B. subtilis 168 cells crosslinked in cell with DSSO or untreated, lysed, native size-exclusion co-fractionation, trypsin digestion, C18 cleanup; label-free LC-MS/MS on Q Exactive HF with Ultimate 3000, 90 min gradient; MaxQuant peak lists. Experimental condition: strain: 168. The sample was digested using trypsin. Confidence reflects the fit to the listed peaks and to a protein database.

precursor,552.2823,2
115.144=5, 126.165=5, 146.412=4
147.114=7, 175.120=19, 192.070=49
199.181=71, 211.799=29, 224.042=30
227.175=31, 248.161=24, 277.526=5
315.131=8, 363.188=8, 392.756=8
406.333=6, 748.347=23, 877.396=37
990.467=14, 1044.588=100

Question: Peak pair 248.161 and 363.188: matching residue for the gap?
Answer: They sit 115.027 apart, and that matches aspartate (D) (residue mass 115.027).

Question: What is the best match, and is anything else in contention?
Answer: ILEANEADTK (99%)

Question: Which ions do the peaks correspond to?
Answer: [(147.114, "y(1)+"), (199.181, "a(2)+"), (227.175, "b(2)+"), (248.161, "y(2)+"), (315.131, "internal EAN"), (363.188, "y(3)+"), (748.347, "y(7)+"), (877.396, "y(8)+"), (990.467, "y(9)+")]